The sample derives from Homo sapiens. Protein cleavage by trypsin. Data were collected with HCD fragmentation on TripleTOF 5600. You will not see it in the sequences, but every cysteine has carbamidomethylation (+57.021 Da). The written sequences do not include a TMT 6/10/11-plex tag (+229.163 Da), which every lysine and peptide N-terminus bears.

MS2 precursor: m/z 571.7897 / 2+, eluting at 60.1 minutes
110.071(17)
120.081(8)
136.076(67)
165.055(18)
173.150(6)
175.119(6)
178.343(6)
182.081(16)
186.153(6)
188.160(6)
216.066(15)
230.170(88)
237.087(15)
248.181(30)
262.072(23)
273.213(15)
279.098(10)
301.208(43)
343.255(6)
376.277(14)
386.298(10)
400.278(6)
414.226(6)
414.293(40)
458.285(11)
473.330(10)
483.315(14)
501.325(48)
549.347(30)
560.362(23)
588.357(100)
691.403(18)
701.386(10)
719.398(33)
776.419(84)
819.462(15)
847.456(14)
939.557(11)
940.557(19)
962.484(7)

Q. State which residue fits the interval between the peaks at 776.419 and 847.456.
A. The gap is 71.037, which matches alanine (A), residue mass 71.037.

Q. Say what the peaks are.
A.
182.081,y1 +Y
301.208,b1 +A
414.293,b2 +L
501.325,b3 +S
588.357,b4 +S
719.398,b5 +M
776.419,b6 +G
847.456,b7 +A
279.098,y2-17
483.315,b3-18
701.386,b5-18
273.213,a1
386.298,a2
473.330,a3
560.362,a4
691.403,a5
819.462,a7
136.076,Imm-Y
230.170,whole tag

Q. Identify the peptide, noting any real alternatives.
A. ALSSMGANY
Conf.: very high

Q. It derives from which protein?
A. Troponin T, fast skeletal muscle (TNNT3, P45378), residues 157 to 165.

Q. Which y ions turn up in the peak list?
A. y1.